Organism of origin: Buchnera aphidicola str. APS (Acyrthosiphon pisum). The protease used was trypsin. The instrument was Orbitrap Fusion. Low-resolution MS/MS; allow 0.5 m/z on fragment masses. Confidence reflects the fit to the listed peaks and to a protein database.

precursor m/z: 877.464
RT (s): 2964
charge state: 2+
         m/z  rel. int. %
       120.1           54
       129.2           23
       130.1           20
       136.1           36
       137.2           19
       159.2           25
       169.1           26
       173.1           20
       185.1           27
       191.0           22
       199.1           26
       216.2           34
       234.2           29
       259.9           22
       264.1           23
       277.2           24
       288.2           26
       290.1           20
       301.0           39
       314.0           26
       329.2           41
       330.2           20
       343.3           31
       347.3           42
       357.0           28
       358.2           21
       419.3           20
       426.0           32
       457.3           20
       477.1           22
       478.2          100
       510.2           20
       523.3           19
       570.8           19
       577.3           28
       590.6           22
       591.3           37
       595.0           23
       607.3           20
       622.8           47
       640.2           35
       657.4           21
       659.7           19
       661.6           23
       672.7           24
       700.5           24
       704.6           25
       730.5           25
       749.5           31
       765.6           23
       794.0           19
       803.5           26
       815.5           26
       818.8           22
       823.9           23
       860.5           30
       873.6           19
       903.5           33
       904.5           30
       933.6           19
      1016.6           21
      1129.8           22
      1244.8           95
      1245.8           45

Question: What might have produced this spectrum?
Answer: MSQYPTITQLLPFSK (confident, 99%)

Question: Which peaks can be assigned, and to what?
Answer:
m/z 120.1: imm. F
m/z 129.2: y1-H2O
m/z 136.1: imm. Y
m/z 191.0: a2
m/z 234.2: y2
m/z 329.2: b3-H2O
m/z 347.3: b3
m/z 478.2: y4
m/z 510.2: b4
m/z 591.3: y5
m/z 607.3: b5
m/z 622.8: y11(2+)
m/z 704.6: y6
m/z 803.5: b7-H2O
m/z 815.5: y7-NH3
m/z 933.6: y8
m/z 1244.8: y11
m/z 1245.8: y11 iso1

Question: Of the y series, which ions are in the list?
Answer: y2, y4, y5, y6, y8 and y11.

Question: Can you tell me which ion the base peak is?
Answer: The signal at m/z 478.2 corresponds to y4, namely the last 4 residues (PFSK), charge 1+.

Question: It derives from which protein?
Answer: ATP synthase gamma chain (atpG, P57123), residues 179 to 193.

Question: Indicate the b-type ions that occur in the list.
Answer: b3, b4 and b5.